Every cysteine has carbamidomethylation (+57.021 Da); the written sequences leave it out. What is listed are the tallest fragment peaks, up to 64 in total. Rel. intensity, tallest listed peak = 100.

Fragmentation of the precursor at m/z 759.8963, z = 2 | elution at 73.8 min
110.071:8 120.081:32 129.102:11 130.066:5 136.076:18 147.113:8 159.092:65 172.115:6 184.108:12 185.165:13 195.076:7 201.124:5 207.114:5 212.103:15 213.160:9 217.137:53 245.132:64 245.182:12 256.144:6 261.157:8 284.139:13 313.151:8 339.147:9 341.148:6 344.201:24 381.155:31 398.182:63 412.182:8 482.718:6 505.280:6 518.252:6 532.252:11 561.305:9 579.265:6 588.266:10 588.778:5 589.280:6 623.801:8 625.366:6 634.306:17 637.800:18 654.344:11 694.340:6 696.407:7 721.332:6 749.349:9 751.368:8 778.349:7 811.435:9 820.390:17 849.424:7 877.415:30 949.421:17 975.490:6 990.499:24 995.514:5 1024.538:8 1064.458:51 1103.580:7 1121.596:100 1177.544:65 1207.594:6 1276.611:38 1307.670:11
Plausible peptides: {"NPWPNVDAHSGVLL": "very likely"}
Precursor error: +10.1 ppm | Intensity explained: 39% | Bond coverage: 9 of 13 | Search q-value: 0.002 | Cleavage: one end was not made by the enzyme
Fragment ions: H immonium = 110.071; W immonium = 159.092; a2 = 184.108; b2-NH3 = 195.076; b2 = 212.103; y2 = 245.182; b3-NH3 = 381.155; b3 = 398.182; y11 2+ = 561.305; b11-H2O 2+ = 579.265; b11 2+ = 588.266; y6 = 625.366; b12 2+ = 637.800; y12 2+ = 654.344; b13 2+ = 694.340; y7 = 696.407; precursor-NH3 2+ = 751.368; y8 = 811.435; y10 = 1024.538; y11-H2O = 1103.580; y11 = 1121.596; y12 = 1307.670

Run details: The sample material stems from Mus musculus. Experimental condition: material: primary myoblasts; genotype: floxed control (Tnf flox); time: 2 days differentiation; extract: nuclear protein fraction. The digestion used trypsin. Fragmentation: HCD; instrument: Orbitrap Exploris 480.